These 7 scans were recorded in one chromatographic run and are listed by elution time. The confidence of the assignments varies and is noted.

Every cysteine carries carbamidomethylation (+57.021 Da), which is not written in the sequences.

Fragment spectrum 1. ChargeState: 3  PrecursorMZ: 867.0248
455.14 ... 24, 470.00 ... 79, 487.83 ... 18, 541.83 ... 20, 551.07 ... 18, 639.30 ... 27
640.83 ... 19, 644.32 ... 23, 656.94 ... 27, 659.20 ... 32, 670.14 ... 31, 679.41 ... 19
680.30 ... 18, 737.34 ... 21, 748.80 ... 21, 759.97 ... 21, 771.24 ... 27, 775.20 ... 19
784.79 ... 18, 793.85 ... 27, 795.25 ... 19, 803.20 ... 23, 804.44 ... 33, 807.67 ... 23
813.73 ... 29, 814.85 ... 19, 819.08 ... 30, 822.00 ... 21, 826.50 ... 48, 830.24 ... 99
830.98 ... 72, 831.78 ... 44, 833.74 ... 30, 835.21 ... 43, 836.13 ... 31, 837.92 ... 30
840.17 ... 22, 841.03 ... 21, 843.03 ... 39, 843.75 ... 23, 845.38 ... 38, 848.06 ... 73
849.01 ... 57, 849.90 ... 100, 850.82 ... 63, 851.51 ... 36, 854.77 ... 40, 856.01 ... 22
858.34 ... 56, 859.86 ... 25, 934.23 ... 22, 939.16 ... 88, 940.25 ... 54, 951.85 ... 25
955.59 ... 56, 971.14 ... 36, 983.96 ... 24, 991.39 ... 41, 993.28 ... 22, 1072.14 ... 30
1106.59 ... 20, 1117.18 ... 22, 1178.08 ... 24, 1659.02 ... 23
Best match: M(ox)YQGAGGDMGGAMDDDAPTAGASGPGPK as its M+1 isotope, 30%; or MYQGAGGDM(ox)GGAMDDDAPTAGASGPGPK as its M+1 isotope, 25%; or MYQGAGGDMGGAM(ox)DDDAPTAGASGPGPK as its M+1 isotope, 5%
Positional isomers that this scan does not fully resolve.
Annotation for the leading candidate:
y5	455.14
y8	670.14
y18^2	807.67
b15^2	737.34
b16^2	795.25
b17^2	830.24
b21^2	993.28
b26^2	1178.08

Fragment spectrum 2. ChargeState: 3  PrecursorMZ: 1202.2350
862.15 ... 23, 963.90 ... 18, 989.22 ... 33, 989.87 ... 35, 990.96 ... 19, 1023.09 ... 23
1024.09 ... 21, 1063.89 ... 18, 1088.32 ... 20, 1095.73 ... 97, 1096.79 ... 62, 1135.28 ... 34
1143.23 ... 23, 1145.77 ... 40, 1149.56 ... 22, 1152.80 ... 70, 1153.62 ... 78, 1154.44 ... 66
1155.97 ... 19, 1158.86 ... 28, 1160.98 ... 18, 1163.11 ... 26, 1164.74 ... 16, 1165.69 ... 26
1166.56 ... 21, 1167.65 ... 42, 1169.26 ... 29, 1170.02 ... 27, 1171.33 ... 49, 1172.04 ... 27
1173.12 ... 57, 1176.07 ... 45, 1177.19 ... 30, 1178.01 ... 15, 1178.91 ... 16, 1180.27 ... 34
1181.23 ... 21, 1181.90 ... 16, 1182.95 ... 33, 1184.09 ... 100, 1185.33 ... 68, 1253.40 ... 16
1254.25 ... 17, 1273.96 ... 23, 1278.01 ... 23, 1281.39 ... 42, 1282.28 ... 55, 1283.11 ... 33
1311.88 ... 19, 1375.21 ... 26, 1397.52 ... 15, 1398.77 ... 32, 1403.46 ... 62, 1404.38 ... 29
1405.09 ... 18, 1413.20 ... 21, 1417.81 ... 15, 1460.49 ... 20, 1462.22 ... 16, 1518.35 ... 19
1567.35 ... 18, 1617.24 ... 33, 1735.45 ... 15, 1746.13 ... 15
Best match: TVAVVVLDGWGEADPDPYN(deam)CIHVADTPTM(ox)DSLK as its M+2 isotope, 35%; or TVAVVVLDGWGEADPDPYNCIHVADTPTM(ox)DSLK as its M+3 isotope, 15%
Either deamidation, or the instrument picked a heavier isotope.
Annotation for the leading candidate:
y17^2	989.87
y20^2	1153.62
y22^2	1253.40
y23^2	1282.28
y24^2	1375.21
y25^2	1403.46
y28^2	1567.35
b26^2	1398.77

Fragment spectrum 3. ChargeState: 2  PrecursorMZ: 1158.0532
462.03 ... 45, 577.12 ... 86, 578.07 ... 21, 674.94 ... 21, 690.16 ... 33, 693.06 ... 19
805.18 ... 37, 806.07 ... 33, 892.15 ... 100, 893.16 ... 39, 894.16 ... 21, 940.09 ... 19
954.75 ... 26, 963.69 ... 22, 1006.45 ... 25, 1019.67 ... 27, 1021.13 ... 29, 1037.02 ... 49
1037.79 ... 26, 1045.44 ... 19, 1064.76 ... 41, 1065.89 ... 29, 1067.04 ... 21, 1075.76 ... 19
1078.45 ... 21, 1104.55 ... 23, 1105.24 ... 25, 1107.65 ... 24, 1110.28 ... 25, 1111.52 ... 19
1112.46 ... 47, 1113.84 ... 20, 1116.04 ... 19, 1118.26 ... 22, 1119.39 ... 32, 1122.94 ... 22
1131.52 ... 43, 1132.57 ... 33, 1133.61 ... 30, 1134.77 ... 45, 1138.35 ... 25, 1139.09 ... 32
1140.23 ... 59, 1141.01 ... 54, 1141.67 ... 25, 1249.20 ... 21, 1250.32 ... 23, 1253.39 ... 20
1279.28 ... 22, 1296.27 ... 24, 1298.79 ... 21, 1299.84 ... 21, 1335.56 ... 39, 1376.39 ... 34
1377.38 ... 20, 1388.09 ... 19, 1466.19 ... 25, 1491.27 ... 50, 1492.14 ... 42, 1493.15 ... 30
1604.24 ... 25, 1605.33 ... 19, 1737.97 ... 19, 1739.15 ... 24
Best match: ELFGTYLDQDLQSDLN(deam)SSLR, 95%
Annotation:
y4	462.03
y5	577.12
y6	690.16
y7	805.18
y8	892.15
y12	1376.39
y13	1491.27
y18^2	1037.02
b6-H2O	693.06
y5 isotope	578.07
y8 isotope	893.16
y12 isotope	1377.38
y13 isotope	1492.14

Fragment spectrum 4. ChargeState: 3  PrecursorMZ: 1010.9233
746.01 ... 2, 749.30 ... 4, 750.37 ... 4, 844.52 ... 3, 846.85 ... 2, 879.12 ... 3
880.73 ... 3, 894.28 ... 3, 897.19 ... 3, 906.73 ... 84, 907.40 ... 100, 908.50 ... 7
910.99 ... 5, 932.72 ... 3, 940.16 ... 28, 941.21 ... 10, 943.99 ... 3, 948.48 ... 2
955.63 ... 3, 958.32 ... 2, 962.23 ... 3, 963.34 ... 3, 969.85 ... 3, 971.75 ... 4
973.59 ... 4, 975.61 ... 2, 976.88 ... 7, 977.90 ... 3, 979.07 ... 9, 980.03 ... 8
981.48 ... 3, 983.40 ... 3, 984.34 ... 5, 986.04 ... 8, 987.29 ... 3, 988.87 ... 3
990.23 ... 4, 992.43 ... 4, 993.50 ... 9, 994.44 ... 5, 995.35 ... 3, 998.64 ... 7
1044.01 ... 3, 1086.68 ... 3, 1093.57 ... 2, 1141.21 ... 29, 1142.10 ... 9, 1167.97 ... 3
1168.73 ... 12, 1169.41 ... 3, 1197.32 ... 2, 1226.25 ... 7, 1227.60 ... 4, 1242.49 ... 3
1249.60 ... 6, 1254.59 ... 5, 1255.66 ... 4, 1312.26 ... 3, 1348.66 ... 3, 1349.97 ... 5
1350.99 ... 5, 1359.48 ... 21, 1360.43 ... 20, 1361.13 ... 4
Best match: IVVPIGGIPVDTSELELKPQGQLTVTVVK as its M+1 isotope, 75%
Annotation:
y18^2	986.04
y21^2	1141.21
y26^3	906.73
y27^3	940.16

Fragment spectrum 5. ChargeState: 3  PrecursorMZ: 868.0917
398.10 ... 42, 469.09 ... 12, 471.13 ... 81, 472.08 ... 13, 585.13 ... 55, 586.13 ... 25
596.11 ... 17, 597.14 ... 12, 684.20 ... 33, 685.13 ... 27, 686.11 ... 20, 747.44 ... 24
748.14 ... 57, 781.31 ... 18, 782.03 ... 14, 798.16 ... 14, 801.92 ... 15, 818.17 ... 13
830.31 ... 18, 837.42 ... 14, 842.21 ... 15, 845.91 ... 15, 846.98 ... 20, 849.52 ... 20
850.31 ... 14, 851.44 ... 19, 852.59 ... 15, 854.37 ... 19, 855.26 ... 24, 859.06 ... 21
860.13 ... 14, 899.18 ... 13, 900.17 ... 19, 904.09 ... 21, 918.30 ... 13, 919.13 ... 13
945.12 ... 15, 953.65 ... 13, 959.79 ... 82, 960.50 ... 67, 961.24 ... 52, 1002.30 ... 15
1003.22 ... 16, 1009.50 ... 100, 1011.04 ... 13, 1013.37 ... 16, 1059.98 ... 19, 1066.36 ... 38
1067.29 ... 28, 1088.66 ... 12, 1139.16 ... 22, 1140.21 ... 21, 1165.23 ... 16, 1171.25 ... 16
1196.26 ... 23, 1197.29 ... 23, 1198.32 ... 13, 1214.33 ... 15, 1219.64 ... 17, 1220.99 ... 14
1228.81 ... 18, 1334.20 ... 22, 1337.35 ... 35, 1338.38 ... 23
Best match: LGNALM(ox)QDPSMSGMLENLVNPVQK, 25%; or LGNALMQDPSMSGM(ox)LENLVNPVQK, 20%; or LGNALMQDPSM(ox)SGMLENLVNPVQK, 15%
Positional isomers that this scan does not fully resolve.
Annotation for the leading candidate:
y4	471.13
y5	585.13
y6	684.20
b5	469.09
b8	859.06
b15^2	782.03
b18^2	959.79
b19^2	1009.50
b20^2	1066.36
b23^2	1228.81
b8-NH3	842.21
b16-H2O^2	837.42
b23-H2O^2	1219.64
y4 isotope	472.08
y5 isotope	586.13
b8 isotope	860.13

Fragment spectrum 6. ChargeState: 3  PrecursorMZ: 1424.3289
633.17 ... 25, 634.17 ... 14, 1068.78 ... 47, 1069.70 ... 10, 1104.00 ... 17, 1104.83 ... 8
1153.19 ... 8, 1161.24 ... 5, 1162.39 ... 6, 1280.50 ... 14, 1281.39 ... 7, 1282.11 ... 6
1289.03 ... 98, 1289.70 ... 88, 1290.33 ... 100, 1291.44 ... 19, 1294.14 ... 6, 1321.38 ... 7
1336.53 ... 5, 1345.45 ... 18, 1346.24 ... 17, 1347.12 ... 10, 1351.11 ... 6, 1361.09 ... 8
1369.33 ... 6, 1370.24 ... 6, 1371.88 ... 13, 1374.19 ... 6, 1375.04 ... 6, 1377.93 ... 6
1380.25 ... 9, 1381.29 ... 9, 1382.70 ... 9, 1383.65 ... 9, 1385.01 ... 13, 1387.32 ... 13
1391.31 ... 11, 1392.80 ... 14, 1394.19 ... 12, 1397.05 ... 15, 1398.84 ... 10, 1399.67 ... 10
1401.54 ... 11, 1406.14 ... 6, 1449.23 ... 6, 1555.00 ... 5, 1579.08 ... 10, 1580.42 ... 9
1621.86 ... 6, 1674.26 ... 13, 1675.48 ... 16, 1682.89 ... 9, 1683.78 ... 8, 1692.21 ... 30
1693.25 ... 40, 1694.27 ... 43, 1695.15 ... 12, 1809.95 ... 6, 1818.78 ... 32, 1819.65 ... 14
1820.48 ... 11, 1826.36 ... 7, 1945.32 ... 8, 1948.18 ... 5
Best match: unidentified

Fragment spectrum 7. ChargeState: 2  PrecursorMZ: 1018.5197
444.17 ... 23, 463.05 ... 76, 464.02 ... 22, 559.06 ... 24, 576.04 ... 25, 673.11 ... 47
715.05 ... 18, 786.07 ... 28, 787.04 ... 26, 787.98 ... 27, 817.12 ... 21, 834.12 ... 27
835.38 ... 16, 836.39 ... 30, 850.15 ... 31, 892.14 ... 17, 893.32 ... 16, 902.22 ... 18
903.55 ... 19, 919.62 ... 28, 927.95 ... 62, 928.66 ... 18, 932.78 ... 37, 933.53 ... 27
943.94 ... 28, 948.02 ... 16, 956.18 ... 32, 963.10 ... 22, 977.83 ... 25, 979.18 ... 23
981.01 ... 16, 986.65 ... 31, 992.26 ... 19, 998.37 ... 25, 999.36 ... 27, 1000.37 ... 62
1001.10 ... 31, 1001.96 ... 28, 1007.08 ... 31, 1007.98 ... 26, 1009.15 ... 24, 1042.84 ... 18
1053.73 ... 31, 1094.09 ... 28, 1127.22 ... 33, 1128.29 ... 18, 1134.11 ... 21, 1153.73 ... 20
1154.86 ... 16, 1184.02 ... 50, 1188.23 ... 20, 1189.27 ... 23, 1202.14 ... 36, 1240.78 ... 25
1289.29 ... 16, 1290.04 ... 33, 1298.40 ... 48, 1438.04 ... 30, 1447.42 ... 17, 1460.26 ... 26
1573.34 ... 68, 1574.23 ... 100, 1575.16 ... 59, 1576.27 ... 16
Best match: unknown

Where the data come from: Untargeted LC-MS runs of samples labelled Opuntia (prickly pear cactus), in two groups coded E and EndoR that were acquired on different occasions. The protein sample was treated with trypsin for digestion. The method of fragmentation was CID. Expect fragment mass errors of up to 0.5 m/z.